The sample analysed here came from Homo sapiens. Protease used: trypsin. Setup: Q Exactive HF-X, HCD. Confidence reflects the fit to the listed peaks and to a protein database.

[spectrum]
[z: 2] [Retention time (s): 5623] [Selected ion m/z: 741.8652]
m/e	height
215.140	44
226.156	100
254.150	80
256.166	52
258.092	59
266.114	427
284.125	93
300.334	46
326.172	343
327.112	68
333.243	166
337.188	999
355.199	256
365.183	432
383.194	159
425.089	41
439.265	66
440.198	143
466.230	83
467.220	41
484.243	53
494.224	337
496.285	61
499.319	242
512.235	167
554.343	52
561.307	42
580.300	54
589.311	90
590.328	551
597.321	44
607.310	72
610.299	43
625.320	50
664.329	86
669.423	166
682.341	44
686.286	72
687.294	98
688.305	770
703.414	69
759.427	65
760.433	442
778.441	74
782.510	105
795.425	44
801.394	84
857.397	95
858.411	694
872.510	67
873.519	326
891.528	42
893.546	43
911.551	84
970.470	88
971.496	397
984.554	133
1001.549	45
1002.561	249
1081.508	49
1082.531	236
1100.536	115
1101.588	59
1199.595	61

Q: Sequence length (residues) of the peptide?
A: It contains 13 residues.

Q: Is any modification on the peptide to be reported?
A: Yes, specifically carbamidomethylation on C10, phosphorylation on S11 and a SILAC label on K13.

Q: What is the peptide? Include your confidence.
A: EGPVEIGLPC(cam)S(ph)IK(+4)
Match confidence: 99%

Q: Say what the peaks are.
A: 688.305 (y5), 801.394 (y6), 858.411 (y7), 971.496 (y8), 1100.536 (y9), 1199.595 (y10), 284.125 (b3), 383.194 (b4), 512.235 (b5), 625.320 (b6), 682.341 (b7), 795.425 (b8), 333.243 (y3-H3PO4), 590.328 (y5-H3PO4), 703.414 (y6-H3PO4), 760.433 (y7-H3PO4), 873.519 (y8-H3PO4), 1002.561 (y9-H3PO4), 1082.531 (y9-H2O), 266.114 (b3-H2O), 365.183 (b4-H2O), 494.224 (b5-H2O), 607.310 (b6-H2O), 664.329 (b7-H2O), 355.199 (a4), 484.243 (a5), 597.321 (a6), 254.150 (int GPV), 258.092 (int PC(cam)), 326.172 (int PVE), 425.089 (int PC(cam)S(ph))

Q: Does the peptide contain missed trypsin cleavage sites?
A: No, none.